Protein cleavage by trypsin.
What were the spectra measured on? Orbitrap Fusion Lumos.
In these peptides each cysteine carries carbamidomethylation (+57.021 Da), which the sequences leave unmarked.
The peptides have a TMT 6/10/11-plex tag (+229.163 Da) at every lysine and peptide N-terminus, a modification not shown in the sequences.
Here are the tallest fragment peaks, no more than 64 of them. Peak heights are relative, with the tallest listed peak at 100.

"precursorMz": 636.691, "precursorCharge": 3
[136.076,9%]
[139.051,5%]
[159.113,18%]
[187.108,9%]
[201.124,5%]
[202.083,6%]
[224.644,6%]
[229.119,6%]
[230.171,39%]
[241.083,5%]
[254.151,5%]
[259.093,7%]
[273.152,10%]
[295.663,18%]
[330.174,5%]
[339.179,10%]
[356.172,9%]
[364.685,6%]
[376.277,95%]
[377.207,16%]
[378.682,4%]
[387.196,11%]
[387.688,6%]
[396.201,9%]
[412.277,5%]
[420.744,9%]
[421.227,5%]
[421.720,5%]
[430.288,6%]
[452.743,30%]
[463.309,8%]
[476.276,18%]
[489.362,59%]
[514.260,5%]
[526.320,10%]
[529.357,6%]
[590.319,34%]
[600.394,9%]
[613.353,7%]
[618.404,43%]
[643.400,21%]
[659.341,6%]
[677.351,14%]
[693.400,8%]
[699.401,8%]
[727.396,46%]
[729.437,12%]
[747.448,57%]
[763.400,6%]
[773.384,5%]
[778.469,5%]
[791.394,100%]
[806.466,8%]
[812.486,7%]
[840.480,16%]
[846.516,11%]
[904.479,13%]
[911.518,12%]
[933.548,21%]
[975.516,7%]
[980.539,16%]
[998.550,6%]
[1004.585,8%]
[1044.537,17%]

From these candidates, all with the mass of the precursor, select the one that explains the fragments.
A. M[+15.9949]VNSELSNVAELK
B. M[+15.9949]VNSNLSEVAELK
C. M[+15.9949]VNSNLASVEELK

The answer is C. Compare the matched b and y ions: 7 for A, 10 for B and 14 for C.

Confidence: 0.99
Fragment annotation: 791.394 b5, 376.277 y1, 489.362 y2, 747.448 y4, 727.396 b5-64, 618.404 y3, 230.171 tag ion, 590.319 b3, 933.548 y6, 476.276 b2, 159.113 internal SV-28, 1044.537 b8-18, 840.480 b6-64, 377.207 b1, 677.351 b4, 904.479 b6, 729.437 y4-18, 911.518 b7-64, 846.516 y5, 526.320 b3-64, 600.394 y3-18, 187.108 internal SV, 1004.585 y7, 613.353 b4-64, 975.516 b7, 259.093 internal EE, 659.341 b4-18, 229.119 internal VE, 202.083 internal NS, 998.550 b8-64, 763.400 a5, 201.124 internal VE-28, 412.277 b2-64, 773.384 b5-18, 241.083 internal EE-18